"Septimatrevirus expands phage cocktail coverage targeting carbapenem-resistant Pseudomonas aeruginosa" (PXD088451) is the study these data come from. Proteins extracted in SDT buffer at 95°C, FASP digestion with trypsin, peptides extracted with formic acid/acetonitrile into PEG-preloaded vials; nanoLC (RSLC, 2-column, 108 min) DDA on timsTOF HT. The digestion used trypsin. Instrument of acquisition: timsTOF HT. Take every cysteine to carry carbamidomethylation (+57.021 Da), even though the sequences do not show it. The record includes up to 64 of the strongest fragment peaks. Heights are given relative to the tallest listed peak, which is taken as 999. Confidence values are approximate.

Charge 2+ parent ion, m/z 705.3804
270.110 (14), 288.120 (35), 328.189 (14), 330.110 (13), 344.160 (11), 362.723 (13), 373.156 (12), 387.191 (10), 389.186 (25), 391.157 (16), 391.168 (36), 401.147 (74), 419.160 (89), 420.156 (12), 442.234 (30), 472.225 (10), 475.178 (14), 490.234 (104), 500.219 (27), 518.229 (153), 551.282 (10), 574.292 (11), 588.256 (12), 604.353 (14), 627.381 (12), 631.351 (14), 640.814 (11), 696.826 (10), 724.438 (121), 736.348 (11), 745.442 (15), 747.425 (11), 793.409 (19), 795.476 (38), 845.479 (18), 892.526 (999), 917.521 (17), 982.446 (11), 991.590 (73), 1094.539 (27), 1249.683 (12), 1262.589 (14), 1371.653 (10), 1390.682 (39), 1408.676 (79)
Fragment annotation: 270.11 -> b3-H2O, 288.12 -> b3, 362.72 -> y7^2+, 391.17 -> a4, 401.15 -> b4-H2O, 419.16 -> b4, 490.23 -> a5, 500.22 -> b5-H2O, 518.23 -> b5, 627.38 -> y6, 724.44 -> y7, 795.48 -> y8, 892.53 -> y9, 991.59 -> y10
Sequence: AESMVPAPPQLAAK (0.90)
Mods: none | Formula: C62H104N16O19S | Theoretical neutral mass: 1408.7384 Da | Precursor mass error: +5.5 ppm | Intensity explained: 77% | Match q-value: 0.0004 | Measured neutral mass: 1408.746 Da | Order not fixed by the main ion series: A1-S3, P9-K14